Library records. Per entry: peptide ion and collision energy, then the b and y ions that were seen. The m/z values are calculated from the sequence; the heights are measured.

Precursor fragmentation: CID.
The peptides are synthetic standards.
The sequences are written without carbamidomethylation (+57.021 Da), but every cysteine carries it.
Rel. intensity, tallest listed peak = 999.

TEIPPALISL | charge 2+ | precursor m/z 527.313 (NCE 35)
m/z 219.134 | relInt 537 | annotation y2; m/z 231.098 | relInt 246 | annotation b2; m/z 332.218 | relInt 205 | annotation y3; m/z 344.182 | relInt 449 | annotation b3; m/z 441.234 | relInt 80 | annotation b4
m/z 445.302 | relInt 411 | annotation y4; m/z 516.339 | relInt 71 | annotation y5; m/z 538.287 | relInt 31 | annotation b5; m/z 609.324 | relInt 547 | annotation b6; m/z 613.392 | relInt 96 | annotation y6
m/z 710.445 | relInt 999 | annotation y7; m/z 722.408 | relInt 485 | annotation b7; m/z 823.529 | relInt 66 | annotation y8; m/z 835.492 | relInt 973 | annotation b8; m/z 922.524 | relInt 377 | annotation b9

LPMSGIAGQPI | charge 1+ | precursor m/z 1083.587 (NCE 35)
m/z 342.185 | relInt 4 | annotation b3; m/z 357.213 | relInt 2 | annotation y3; m/z 414.235 | relInt 4 | annotation y4; m/z 429.217 | relInt 4 | annotation b4; m/z 485.272 | relInt 6 | annotation y5
m/z 486.238 | relInt 59 | annotation b5; m/z 598.356 | relInt 17 | annotation y6; m/z 599.322 | relInt 78 | annotation b6; m/z 655.377 | relInt 9 | annotation y7; m/z 670.359 | relInt 78 | annotation b7
m/z 727.381 | relInt 40 | annotation b8; m/z 742.409 | relInt 140 | annotation y8; m/z 855.439 | relInt 999 | annotation b9; m/z 873.450 | relInt 9 | annotation y9; m/z 952.492 | relInt 42 | annotation b10
m/z 970.503 | relInt 23 | annotation y10

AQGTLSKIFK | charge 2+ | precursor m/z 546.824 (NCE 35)
m/z 200.103 | relInt 223 | annotation b2; m/z 257.124 | relInt 68 | annotation b3; m/z 294.181 | relInt 194 | annotation y2; m/z 358.172 | relInt 42 | annotation b4; m/z 368.242 | relInt 4 | annotation y6++
m/z 400.237 | relInt 19 | annotation b8++; m/z 407.265 | relInt 82 | annotation y3; m/z 447.276 | relInt 390 | annotation y8++; m/z 471.256 | relInt 45 | annotation b5; m/z 473.771 | relInt 35 | annotation b9++
m/z 511.306 | relInt 243 | annotation y9++; m/z 535.360 | relInt 245 | annotation y4; m/z 558.288 | relInt 17 | annotation b6; m/z 622.392 | relInt 175 | annotation y5; m/z 686.383 | relInt 56 | annotation b7
m/z 735.476 | relInt 222 | annotation y6; m/z 799.467 | relInt 142 | annotation b8; m/z 836.524 | relInt 84 | annotation y7; m/z 893.545 | relInt 999 | annotation y8; m/z 946.536 | relInt 284 | annotation b9
m/z 1021.604 | relInt 3 | annotation y9

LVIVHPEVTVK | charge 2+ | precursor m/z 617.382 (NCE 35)
m/z 213.160 | relInt 218 | annotation b2; m/z 246.181 | relInt 17 | annotation y2; m/z 281.689 | relInt 53 | annotation b5++; m/z 288.174 | relInt 2 | annotation y5++; m/z 326.244 | relInt 246 | annotation b3
m/z 330.216 | relInt 2 | annotation b6++; m/z 336.700 | relInt 9 | annotation y6++; m/z 347.229 | relInt 36 | annotation y3; m/z 405.229 | relInt 266 | annotation y7++; m/z 425.312 | relInt 88 | annotation b4
m/z 444.271 | relInt 12 | annotation b8++; m/z 446.297 | relInt 65 | annotation y4; m/z 454.764 | relInt 158 | annotation y8++; m/z 494.795 | relInt 6 | annotation b9++; m/z 511.306 | relInt 957 | annotation y9++
m/z 544.329 | relInt 19 | annotation b10++; m/z 560.840 | relInt 147 | annotation y10++; m/z 562.371 | relInt 382 | annotation b5; m/z 575.340 | relInt 38 | annotation y5; m/z 659.424 | relInt 6 | annotation b6
m/z 672.393 | relInt 999 | annotation y6; m/z 788.466 | relInt 46 | annotation b7; m/z 809.452 | relInt 862 | annotation y7; m/z 887.535 | relInt 69 | annotation b8; m/z 908.520 | relInt 373 | annotation y8
m/z 988.583 | relInt 35 | annotation b9; m/z 1021.604 | relInt 239 | annotation y9; m/z 1087.651 | relInt 72 | annotation b10; m/z 1120.672 | relInt 5 | annotation y10

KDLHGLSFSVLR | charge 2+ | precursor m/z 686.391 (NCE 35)
m/z 244.129 | relInt 72 | annotation b2; m/z 288.203 | relInt 24 | annotation y2; m/z 354.706 | relInt 6 | annotation y6++; m/z 357.213 | relInt 63 | annotation b3; m/z 376.208 | relInt 2 | annotation b7++
m/z 387.271 | relInt 11 | annotation y3; m/z 411.248 | relInt 5 | annotation y7++; m/z 439.758 | relInt 3 | annotation y8++; m/z 474.303 | relInt 59 | annotation y4; m/z 494.272 | relInt 310 | annotation b4
m/z 508.288 | relInt 295 | annotation y9++; m/z 542.793 | relInt 20 | annotation b10++; m/z 551.294 | relInt 37 | annotation b5; m/z 564.830 | relInt 292 | annotation y10++; m/z 599.335 | relInt 24 | annotation b11++
m/z 621.372 | relInt 120 | annotation y5; m/z 622.343 | relInt 392 | annotation y11++; m/z 664.378 | relInt 162 | annotation b6; m/z 708.404 | relInt 336 | annotation y6; m/z 751.410 | relInt 38 | annotation b7
m/z 821.488 | relInt 161 | annotation y7; m/z 878.509 | relInt 999 | annotation y8; m/z 898.478 | relInt 38 | annotation b8; m/z 985.510 | relInt 17 | annotation b9; m/z 1015.568 | relInt 358 | annotation y9
m/z 1084.579 | relInt 26 | annotation b10; m/z 1128.652 | relInt 156 | annotation y10; m/z 1197.663 | relInt 54 | annotation b11; m/z 1243.679 | relInt 46 | annotation y11

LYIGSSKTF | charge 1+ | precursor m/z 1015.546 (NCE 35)
m/z 390.239 | relInt 11 | annotation b3; m/z 395.229 | relInt 69 | annotation y3; m/z 447.260 | relInt 21 | annotation b4; m/z 482.261 | relInt 51 | annotation y4; m/z 534.292 | relInt 80 | annotation b5
m/z 569.293 | relInt 39 | annotation y5; m/z 621.324 | relInt 145 | annotation b6; m/z 626.314 | relInt 217 | annotation y6; m/z 739.398 | relInt 352 | annotation y7; m/z 749.419 | relInt 377 | annotation b7
m/z 850.467 | relInt 999 | annotation b8; m/z 902.462 | relInt 42 | annotation y8